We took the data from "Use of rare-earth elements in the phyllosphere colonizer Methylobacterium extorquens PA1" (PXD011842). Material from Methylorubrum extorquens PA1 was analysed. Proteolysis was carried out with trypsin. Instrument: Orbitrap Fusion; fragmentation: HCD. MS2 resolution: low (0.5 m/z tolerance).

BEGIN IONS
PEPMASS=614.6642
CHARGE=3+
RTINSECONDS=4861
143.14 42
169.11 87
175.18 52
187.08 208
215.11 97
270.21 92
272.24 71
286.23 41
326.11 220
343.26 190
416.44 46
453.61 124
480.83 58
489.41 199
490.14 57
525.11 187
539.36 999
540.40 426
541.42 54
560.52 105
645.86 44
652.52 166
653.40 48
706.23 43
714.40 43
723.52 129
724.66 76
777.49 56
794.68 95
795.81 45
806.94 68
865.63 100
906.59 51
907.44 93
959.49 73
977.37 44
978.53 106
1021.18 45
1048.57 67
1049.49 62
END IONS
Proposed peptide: TLGYGDVAEAAAALPVPAR
Certainty: high
Mods: none; Molecular formula: C82H132N22O26; Explained intensity: 71%; Observed mass: 1840.971 Da
Matched peaks: y1+ (175.18) | b2+ (215.11) | y5++ (270.21) | b3+ (272.24) | y3+ (343.26) | b9++ (453.61) | b10++ (489.41) | b11++ or y11-NH3++ (525.11) | y5+ (539.36) | y5+ iso1 (540.40) | b12++ (560.52) | y6+ (652.52) | y6+ iso1 (653.40) | y7+ (723.52) | y7+ iso1 (724.66) | y8+ (794.68) | y8+ iso1 (795.81) | y9+ (865.63) | b9+ (906.59) | b10-H2O+ (959.49) | b11+ (1048.57)